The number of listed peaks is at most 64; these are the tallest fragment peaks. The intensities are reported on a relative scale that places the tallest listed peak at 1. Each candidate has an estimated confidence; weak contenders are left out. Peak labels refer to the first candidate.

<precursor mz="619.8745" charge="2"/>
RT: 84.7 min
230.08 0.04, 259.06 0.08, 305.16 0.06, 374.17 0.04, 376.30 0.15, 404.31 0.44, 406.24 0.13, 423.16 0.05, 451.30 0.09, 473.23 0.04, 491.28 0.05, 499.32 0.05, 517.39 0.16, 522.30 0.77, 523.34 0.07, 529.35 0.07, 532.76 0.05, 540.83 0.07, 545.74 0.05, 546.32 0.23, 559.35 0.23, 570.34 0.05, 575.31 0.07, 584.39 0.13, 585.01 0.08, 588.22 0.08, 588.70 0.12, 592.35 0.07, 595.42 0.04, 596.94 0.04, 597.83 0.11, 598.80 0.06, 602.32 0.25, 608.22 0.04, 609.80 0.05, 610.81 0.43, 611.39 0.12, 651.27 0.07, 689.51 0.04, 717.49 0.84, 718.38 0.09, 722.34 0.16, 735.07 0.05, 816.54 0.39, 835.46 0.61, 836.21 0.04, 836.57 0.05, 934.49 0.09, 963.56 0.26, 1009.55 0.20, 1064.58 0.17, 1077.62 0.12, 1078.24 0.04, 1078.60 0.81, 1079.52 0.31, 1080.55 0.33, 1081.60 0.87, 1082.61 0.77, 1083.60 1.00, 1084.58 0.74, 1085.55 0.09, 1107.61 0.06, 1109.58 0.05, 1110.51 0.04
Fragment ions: 423.16 = y3+ +FTR, 522.30 = y4+ +V, 651.27 = y5+ +E, 722.34 = y6+ +A, 835.46 = y7+ +L, 404.31 = b1+ +(+304.21)-V, 517.39 = b2+ +L, 717.49 = b4+ +AE, 816.54 = b5+ +V, 963.56 = b6+ +F, 1064.58 = b7+ +T, 259.06 = y2-NH3+, 406.24 = y3-NH3+, 499.32 = b2-H2O+, 570.34 = b3-H2O+, 376.30 = a1+, 689.51 = a4+, 610.81 = p-H2O++, 523.34 = y4+ M+1, 718.38 = b4+ M+1
Peptide matches:
* (+304.21)-VLAEVFTR	confident
Molecular formula: C51[13C]7H96N12[15N]2O15
Precursor mass error: -0.9 ppm
Share of listed intensity explained: 39%
Bonds covered: 7 of 7
Species: Streptomyces formicae
Measured neutral mass: 1237.734 Da

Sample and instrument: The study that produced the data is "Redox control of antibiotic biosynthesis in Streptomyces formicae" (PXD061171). Biological source: Streptomyces formicae. Experimental condition: material: whole-cell biomass; medium: SFM agar; time: 5 days growth. Cleaved with trypsin. Instrument used: Orbitrap Eclipse. Fragmentation used: CID. The fragment scans are low resolution (about ±0.5 m/z).